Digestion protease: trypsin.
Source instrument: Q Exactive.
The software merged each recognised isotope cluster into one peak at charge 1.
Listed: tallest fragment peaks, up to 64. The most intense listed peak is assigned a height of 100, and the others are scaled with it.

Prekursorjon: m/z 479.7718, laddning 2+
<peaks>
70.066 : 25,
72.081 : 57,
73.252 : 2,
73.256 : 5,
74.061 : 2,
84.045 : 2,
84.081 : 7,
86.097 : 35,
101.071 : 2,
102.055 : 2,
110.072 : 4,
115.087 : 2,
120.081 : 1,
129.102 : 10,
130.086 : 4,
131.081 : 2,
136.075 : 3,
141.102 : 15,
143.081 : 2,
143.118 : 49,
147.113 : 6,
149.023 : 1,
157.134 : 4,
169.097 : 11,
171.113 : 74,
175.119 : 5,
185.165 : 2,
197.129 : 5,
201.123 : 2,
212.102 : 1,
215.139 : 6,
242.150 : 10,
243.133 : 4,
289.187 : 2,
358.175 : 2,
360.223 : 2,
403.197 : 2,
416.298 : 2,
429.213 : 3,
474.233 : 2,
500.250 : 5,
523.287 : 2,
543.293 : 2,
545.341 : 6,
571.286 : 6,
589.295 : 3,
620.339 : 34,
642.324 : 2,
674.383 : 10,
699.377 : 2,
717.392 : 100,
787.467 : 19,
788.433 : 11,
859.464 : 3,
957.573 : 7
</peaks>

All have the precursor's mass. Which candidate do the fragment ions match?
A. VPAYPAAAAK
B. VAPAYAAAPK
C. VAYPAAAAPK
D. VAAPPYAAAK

D fits best. The number of matched b and y ions is 5 for A, 5 for B, 4 for C and 10 for D.

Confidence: 99%
Peak assignments:
ion	m/z
y_1+	147.113
y_3+	289.187
y_4+	360.223
y_5+	523.287
y_6+	620.339
y_7+	717.392
y_8+	788.433
y_9+	859.464
b_2+	171.113
b_3+	242.150
y_1-H2O+	129.102
y_1-NH3+	130.086
y_2-NH3+	201.123
a_2+	143.118
int. AA-CO	115.087
int. AP-CO	141.102
int. AA	143.081
int. AP	169.097
int. PPY	358.175
int. PYAA	403.197
int. APPY	429.213
int. PYAAA	474.233
int. PPYAA	500.250
int. PPYAAA	571.286
immonium P	70.066
immonium V	72.081
immonium K-NH3	84.081
immonium Y	136.075